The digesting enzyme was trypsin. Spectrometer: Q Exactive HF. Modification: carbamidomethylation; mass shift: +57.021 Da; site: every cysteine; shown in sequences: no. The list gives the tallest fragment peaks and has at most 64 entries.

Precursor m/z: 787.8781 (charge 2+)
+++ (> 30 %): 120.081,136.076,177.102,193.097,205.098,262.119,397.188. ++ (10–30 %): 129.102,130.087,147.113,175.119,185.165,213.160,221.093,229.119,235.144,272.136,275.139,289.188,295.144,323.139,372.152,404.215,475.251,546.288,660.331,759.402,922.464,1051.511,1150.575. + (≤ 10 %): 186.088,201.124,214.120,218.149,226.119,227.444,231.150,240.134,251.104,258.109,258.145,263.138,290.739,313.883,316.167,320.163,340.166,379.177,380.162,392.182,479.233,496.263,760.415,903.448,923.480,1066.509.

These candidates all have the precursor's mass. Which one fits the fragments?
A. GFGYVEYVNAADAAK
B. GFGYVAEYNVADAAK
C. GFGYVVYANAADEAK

The answer is A. The b and y ions that match come to 13 for A, 9 for B and 6 for C.

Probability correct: 0.99
Explained peaks:
imm(F): 120.081
y1-H2O: 129.102
y1-NH3: 130.087
imm(Y): 136.076
y1: 147.113
a2: 177.102
internal NA: 186.088
internal GY-CO: 193.097
y2-NH3: 201.124
b2: 205.098
internal VN: 214.120
y2: 218.149
internal GY: 221.093
internal VE: 229.119
internal YV-CO: 235.144
internal AAD: 258.109
b3: 262.119
internal YV: 263.138
y3: 289.188
internal GYV: 320.163
internal NAAD: 372.152
internal YVE: 392.182
y4: 404.215
y5: 475.251
y6: 546.288
y7: 660.331
y8: 759.402
y9: 922.464
y10: 1051.511
y11: 1150.575